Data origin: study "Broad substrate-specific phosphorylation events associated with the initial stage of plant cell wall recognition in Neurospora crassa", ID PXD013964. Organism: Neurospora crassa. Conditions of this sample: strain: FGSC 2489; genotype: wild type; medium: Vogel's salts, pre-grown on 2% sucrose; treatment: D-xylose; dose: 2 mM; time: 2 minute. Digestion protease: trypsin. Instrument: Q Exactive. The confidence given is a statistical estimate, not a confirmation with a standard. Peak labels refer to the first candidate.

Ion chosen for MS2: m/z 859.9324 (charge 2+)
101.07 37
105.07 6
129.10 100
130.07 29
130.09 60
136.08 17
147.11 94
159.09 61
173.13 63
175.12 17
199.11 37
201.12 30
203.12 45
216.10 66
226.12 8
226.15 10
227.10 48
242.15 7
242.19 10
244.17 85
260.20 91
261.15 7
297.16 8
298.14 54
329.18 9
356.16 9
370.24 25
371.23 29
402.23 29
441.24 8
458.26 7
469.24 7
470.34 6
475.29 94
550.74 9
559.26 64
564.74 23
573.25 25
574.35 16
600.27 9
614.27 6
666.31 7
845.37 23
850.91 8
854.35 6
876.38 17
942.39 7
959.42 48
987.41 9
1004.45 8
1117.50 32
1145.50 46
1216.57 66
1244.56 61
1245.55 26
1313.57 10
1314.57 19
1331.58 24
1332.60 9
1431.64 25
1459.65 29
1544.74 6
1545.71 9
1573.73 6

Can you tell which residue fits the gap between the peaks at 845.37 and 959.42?
The peaks are 114.05 apart, matching asparagine (N) with residue mass 114.04.

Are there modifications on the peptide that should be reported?
None.

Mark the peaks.
101.07 immonium Q, 129.10 y1-H2O, 130.09 y1-NH3, 147.11 y1, 159.09 immonium W, 216.10 internal NT, 242.15 internal QL, 242.19 y2-H2O, 260.20 y2, 329.18 internal SQL, 356.16 b4-H2O, 370.24 y3-H2O, 371.23 y3-NH3, 458.26 y4-NH3, 475.29 y4, 564.74 b10-NH3²⁺, 573.25 b10²⁺, 574.35 y5, 614.27 b11-NH3²⁺, 666.31 b12²⁺, 845.37 b8, 850.91 precursor-H2O²⁺, 942.39 b9-NH3, 959.42 b9, 1117.50 a10, 1145.50 b10, 1216.57 a11, 1244.56 b11, 1313.57 b12-H2O, 1314.57 b12-NH3, 1331.58 b12, 1459.65 b13

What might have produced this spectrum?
{"ASNTAERDNWVSQLK": "fairly high, 90%"}

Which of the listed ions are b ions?
b8, b9, b10, b11, b12 and b13.

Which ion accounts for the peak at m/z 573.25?
Ion: b10²⁺. m/z: 573.25. Corresponds to the first 10 residues (ASNTAERDNW), charge 2+.

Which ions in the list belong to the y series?
y1, y2, y4 and y5.